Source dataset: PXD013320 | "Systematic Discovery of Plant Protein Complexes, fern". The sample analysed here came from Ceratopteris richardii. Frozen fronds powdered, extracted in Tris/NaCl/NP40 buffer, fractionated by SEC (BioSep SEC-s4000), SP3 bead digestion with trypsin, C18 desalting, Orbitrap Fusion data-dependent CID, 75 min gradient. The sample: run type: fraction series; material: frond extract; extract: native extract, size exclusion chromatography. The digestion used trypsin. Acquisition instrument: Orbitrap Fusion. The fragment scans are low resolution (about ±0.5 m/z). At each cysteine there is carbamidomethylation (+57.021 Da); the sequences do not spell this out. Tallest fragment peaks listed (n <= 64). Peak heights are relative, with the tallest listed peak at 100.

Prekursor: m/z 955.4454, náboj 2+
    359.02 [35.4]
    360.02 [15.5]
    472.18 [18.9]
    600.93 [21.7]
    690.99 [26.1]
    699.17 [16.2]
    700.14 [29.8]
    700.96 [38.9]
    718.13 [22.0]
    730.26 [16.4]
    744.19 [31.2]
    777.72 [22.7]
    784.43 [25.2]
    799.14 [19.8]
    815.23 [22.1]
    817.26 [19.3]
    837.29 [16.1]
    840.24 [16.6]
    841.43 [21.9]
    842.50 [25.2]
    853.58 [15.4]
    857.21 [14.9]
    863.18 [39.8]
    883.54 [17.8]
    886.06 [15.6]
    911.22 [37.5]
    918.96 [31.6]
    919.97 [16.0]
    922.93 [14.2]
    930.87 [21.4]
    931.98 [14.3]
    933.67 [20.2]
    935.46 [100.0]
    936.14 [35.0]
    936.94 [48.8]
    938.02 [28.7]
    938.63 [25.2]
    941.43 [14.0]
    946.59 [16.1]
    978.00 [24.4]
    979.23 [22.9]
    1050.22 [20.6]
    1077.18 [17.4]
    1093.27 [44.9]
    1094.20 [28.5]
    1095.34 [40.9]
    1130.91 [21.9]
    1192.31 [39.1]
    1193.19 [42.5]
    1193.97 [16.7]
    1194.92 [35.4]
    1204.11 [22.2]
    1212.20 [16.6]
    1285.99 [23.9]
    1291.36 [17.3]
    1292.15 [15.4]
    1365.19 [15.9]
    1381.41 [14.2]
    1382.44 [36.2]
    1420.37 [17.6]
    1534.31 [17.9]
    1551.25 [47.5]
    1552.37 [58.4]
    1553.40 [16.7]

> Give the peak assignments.
y3 at 359.02, y4 at 472.18, y7 at 815.23, y9 at 1093.27, y10 at 1192.31, y11 at 1291.36, b7 at 718.13, b8 at 817.26, b10 at 1095.34, b8-H2O at 799.14, b10-H2O at 1077.18, y6 or b7-H2O at 700.14, y12 or b13-H2O at 1420.37, y9 13C at 1094.20

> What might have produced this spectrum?
SVTDSEVVDYDNNLPSR, 0.99

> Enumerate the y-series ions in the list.
y3, y4, y7, y9, y10 and y11.

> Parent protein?
PH domain-containing protein (KP509_07G067600, A0A8T2UJ81), residues 127 to 143.

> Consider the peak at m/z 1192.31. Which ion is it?
m/z 1192.31 represents y10, namely the last 10 residues (VDYDNNLPSR), charge 1+.